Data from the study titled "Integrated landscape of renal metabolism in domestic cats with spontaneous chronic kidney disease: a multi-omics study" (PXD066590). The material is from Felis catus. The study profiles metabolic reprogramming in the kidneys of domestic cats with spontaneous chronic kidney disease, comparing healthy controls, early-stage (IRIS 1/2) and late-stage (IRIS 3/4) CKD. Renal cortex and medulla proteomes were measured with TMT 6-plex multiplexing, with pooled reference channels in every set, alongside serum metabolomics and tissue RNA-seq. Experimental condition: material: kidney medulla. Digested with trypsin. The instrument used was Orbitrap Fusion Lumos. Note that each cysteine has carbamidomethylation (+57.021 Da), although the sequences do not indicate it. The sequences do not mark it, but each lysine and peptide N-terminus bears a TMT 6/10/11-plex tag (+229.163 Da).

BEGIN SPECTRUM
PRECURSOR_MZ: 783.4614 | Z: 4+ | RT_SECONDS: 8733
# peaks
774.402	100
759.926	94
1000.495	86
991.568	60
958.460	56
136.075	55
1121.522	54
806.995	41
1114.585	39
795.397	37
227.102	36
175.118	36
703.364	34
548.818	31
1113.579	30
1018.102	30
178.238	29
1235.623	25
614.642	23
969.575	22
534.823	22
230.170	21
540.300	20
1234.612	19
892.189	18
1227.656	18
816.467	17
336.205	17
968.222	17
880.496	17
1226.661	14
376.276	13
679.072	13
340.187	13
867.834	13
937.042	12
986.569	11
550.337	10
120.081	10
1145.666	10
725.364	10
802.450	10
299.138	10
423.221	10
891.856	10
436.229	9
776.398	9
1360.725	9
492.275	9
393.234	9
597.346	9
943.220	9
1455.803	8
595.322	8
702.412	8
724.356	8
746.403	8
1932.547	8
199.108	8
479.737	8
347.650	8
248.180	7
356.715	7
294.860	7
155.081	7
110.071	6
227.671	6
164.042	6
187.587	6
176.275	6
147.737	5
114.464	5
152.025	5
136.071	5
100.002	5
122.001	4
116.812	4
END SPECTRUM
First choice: VEGRPGASLPPLDLQLLEKELIER 0.99
Mods: only the fixed ones
Chemical formula: C135[13C]8H242N34[15N]2O41
Precursor error: -0.1 ppm
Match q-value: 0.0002
Protein's organism: Felis catus
Measured neutral mass: 3129.816 Da
Order taken from the database: V1-E2, G3-R4, P5-S8, P11-L12, E18-E20
Labelled peaks: {"175.118": "y(1)", "230.170": "intact tag", "336.205": "b(4) 2+", "423.221": "PPLD internal", "492.275": "b(8) 2+", "540.300": "b(9)-NH3 2+", "548.818": "b(9) 2+", "597.346": "b(10) 2+", "679.072": "y(15) 3+", "702.412": "b(12) 2+", "759.926": "b(13) 2+", "806.995": "y(11) 2+", "816.467": "b(14) 2+", "867.834": "b(20) 3+", "880.496": "b(15) 2+", "891.856": "y(22) 3+", "892.189": "y(22) 3+ iso1", "937.042": "b(16) 2+", "943.220": "b(22) 3+", "969.575": "y(14) 2+", "1018.102": "y(15) 2+", "1145.666": "y(7)"}